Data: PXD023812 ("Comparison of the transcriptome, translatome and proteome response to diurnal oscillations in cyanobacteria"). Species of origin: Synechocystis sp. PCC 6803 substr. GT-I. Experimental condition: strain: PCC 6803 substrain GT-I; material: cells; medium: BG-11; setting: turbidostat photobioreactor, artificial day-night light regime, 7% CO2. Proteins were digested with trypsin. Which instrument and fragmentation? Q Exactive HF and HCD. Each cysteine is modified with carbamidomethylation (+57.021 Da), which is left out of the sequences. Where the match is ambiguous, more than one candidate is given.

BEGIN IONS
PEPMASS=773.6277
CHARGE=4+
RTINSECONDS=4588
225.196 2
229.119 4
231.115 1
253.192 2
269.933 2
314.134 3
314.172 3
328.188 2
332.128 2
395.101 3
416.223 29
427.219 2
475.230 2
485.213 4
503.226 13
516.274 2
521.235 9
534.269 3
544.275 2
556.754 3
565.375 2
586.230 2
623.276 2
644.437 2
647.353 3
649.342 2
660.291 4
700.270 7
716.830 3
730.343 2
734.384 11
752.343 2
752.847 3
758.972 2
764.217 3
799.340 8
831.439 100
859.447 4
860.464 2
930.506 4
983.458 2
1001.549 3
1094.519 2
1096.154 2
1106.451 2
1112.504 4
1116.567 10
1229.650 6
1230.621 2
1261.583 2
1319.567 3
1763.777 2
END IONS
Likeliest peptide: GTSFGAPCAQENVLAEMVIDAVPSIEMVR (prob. 90%)
Chemical formula: C132H215N35O44S3
Calculated monoisotopic mass: 3090.4824 Da
Precursor error: -0.2 ppm
Share of listed intensity explained: 74%
Bond coverage: 12 of 28
Residues the ladder does not order: G1-A6, P7-E11, N12-V13, L14-M17, E26-R29
Peaks accounted for: 229.119 -> internal-ID | 231.115 -> internal-MV | 314.172 -> internal-LAE | 328.188 -> internal-VID | 332.128 -> internal-AEM | 416.223 -> y7^2+ | 427.219 -> internal-PSIE | 503.226 -> b6-H2O | 521.235 -> b6 | 534.269 -> y4 | 586.230 -> internal-PCAQE | 647.353 -> y5 | 700.270 -> internal-PCAQEN | 734.384 -> y6 | 831.439 -> y7 | 930.506 -> y8 | 1001.549 -> y9 | 1106.451 -> b11 | 1116.567 -> y10 | 1229.650 -> y11 | 1319.567 -> b13 | 1763.777 -> b17